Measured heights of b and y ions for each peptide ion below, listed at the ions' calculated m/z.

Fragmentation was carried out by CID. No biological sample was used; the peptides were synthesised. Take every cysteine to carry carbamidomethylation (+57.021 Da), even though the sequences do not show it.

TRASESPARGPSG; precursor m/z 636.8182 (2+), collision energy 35
258.156 15 b_2
260.124 7 y_3
317.146 2 y_4
329.193 6 b_3
400.698 5 b_8++
416.225 5 b_4
473.247 12 y_5
478.749 60 b_9++
507.260 22 b_10++
508.244 6 y_11++
544.284 6 y_6
545.268 82 b_5
555.786 10 b_11++
586.294 32 y_12++
599.302 27 b_12++
641.337 11 y_7
728.369 95 y_8
729.353 30 b_7
800.390 48 b_8
857.411 13 y_9
944.443 23 y_10
956.491 5 b_9
1015.480 100 y_11

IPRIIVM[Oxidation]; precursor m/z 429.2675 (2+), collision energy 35
166.053 56 y_1
211.144 6 b_2
265.122 49 y_2
297.210 2 b_5++
324.199 1 y_5++
346.745 4 b_6++
367.245 5 b_3
372.725 78 y_6++
378.206 5 y_3
480.329 8 b_4
491.290 3 y_4
593.413 59 b_5
647.391 17 y_5
692.482 100 b_6
744.444 40 y_6

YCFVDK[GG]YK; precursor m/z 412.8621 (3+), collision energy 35
147.113 18 y_1
276.661 35 y_3++
310.176 100 y_2
324.101 57 b_2
334.174 29 y_4++
383.708 18 y_5++
457.243 92 y_6++
464.205 22 b_6++
471.170 34 b_3
537.258 43 y_7++
545.737 6 b_7++
552.314 65 y_3
570.238 39 b_4
667.341 56 y_4
685.265 23 b_5
766.409 3 y_5
927.403 1 b_6

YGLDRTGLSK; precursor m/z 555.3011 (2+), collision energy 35
221.092 13 b_2
234.145 28 y_2
331.203 5 y_6++
334.176 5 b_3
347.229 5 y_3
388.717 5 y_7++
404.250 9 y_4
438.732 1 b_8++
445.259 39 y_8++
449.203 35 b_4
473.769 55 y_9++
482.248 5 b_9++
505.298 16 y_5
605.304 16 b_5
661.399 60 y_6
706.352 8 b_6
763.373 16 b_7
776.426 32 y_7
876.457 100 b_8
889.510 13 y_8
946.532 35 y_9
963.489 56 b_9

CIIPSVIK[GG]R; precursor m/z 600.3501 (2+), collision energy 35
274.122 32 b_2
358.724 8 y_5++
387.206 29 b_3
407.251 12 y_6++
417.257 3 y_2
463.793 12 y_7++
530.341 6 y_3
571.291 2 b_5
629.409 1 y_4
670.359 2 b_6
716.441 3 y_5
783.443 1 b_7
813.494 100 y_6
926.578 16 y_7
1025.581 2 b_8

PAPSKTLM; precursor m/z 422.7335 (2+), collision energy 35
150.058 2 y_1
169.097 34 b_2
338.689 47 y_6++
348.208 7 b_7++
374.207 2 y_7++
481.277 1 b_5
579.317 2 y_5
582.325 1 b_6
676.370 100 y_6
695.409 4 b_7
747.407 4 y_7

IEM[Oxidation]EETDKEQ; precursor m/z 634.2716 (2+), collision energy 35
243.134 20 b_2
276.119 7 y_2
390.169 10 b_3
404.214 19 y_3
496.716 4 b_8++
513.208 87 y_8++
519.212 54 b_4
561.237 45 b_9++
577.730 26 y_9++
620.289 56 y_5
648.255 15 b_5
749.302 34 b_6
864.329 51 b_7
878.374 45 y_7
992.424 26 b_8
1025.409 47 y_8
1121.467 100 b_9
1154.452 4 y_9

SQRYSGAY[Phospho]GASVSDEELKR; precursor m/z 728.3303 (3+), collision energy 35
216.098 6 b_2
268.135 4 b_4++
303.214 3 y_2
337.695 5 y_5++
340.162 1 b_6++
372.199 12 b_3
375.680 5 b_7++
395.209 2 y_6++
416.298 18 y_3
438.725 28 y_7++
488.259 20 y_8++
497.195 7 b_8++
525.706 16 b_9++
531.775 25 y_9++
535.262 15 b_4
545.341 14 y_4
561.224 17 b_10++
567.293 9 y_10++
595.804 28 y_11++
604.740 13 b_11++
622.294 16 b_5
654.274 4 b_12++
674.383 25 y_5
679.316 11 b_6
697.790 8 b_13++
717.319 19 y_12++
750.353 18 b_7
752.838 3 y_13++
755.304 5 b_14++
781.348 10 y_14++
789.410 29 y_6
819.825 3 b_15++
824.864 13 y_15++
876.442 100 y_7
884.346 6 b_16++
906.396 12 y_16++
940.889 1 b_17++
975.511 24 y_8
984.447 9 y_17++
993.383 15 b_8
1004.936 8 b_18++
1050.404 8 b_9
1062.543 29 y_9
1121.441 17 b_10
1133.580 3 y_10
1190.601 21 y_11
1208.473 7 b_11
1307.542 3 b_12
1509.601 5 b_14

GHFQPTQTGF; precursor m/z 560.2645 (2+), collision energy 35
166.086 10 y_1
195.088 4 b_2
223.108 15 y_2
324.155 30 y_3
342.156 7 b_3
449.214 11 b_8++
452.214 11 y_4
470.215 100 b_4
477.725 61 b_9++
531.754 1 y_9++
553.262 1 y_5
567.267 1 b_5
650.314 96 y_6
668.315 10 b_6
778.373 5 y_7
796.374 55 b_7
897.421 28 b_8
925.441 2 y_8
954.443 27 b_9

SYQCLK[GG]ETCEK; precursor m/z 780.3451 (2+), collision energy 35
251.103 4 b_2
276.155 6 y_2
379.161 6 b_3
436.186 31 y_3
454.711 4 y_6++
511.253 5 y_7++
537.234 68 y_4
539.192 15 b_4
591.268 10 y_8++
652.276 24 b_5
655.297 53 y_9++
666.276 95 y_5
707.292 4 b_10++
736.829 15 y_10++
894.414 42 b_6
908.414 100 y_6
1021.498 44 y_7
1023.456 28 b_7
1124.504 18 b_8
1181.529 96 y_8
1284.535 7 b_9
1309.588 13 y_9
1413.577 15 b_10

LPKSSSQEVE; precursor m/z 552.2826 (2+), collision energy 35
211.144 3 b_2
247.129 17 y_2
339.239 7 b_3
364.701 2 b_7++
376.171 2 y_3
426.271 4 b_4
429.222 25 b_8++
447.214 3 y_8++
478.756 100 b_9++
495.741 40 y_9++
504.230 3 y_4
513.303 6 b_5
591.262 2 y_5
600.335 5 b_6
678.294 2 y_6
728.394 12 b_7
765.326 5 y_7
857.436 44 b_8
893.421 9 y_8
956.505 32 b_9
990.474 3 y_9